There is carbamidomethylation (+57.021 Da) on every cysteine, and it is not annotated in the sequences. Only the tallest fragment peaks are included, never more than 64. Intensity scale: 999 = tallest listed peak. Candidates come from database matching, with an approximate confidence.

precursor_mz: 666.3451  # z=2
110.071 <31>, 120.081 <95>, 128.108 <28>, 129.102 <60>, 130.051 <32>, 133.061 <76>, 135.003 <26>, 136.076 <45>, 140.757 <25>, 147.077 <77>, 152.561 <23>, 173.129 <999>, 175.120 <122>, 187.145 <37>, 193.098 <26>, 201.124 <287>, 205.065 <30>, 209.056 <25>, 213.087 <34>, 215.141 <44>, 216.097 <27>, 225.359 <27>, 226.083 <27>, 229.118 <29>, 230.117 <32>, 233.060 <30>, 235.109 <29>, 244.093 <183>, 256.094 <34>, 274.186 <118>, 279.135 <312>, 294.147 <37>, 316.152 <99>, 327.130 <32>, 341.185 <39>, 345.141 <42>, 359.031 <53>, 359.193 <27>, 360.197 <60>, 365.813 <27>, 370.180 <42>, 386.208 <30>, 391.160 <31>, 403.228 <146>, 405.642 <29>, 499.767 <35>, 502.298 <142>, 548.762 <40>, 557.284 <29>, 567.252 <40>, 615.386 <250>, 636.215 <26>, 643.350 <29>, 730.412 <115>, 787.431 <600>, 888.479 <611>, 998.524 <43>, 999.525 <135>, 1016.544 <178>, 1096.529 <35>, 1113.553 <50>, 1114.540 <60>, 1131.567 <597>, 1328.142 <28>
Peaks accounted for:
175.120 → y1 +R
274.186 → y2 +V
403.228 → y3 +E
502.298 → y4 +V
615.386 → y5 +L
730.412 → y6 +D
787.431 → y7 +G
888.479 → y8 +T
1016.544 → y9 +Q
1131.567 → y10 +D
201.124 → b2 +SI
316.152 → b3 +D
386.208 → y3-NH3
998.524 → y9-H2O
999.525 → y9-NH3
499.767 → y9-H2O++
1113.553 → y10-H2O
1114.540 → y10-NH3
557.284 → y10-H2O++
173.129 → a2
216.097 → internal DQ-CO
229.118 → internal ID
244.093 → internal DQ
327.130 → internal DQT-H2O
345.141 → internal DQT
Sequence: SIDQTGDLVEVR - 0.99
Precursor error: +2.1 ppm; Share of listed intensity explained: 74%; Cleavages seen: 10 of 11; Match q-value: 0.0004; From protein: Amine oxidase [flavin-containing] (mao, Q6NSN2); Taxon: Danio rerio

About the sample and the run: Source organism: Danio rerio. Tissue lysis in NP-40 buffer, reduction/alkylation, protein aggregation capture on magnetic beads, trypsin/LysC digestion, C18 desalting; nanoLC 50 cm C18, 195 min gradient, Orbitrap Exploris 480 DDA Top15 HCD. Sample details: material: gut; genotype: wild type. Proteins were digested with trypsin. MS2 spectra: HCD, acquired on Orbitrap Exploris 480.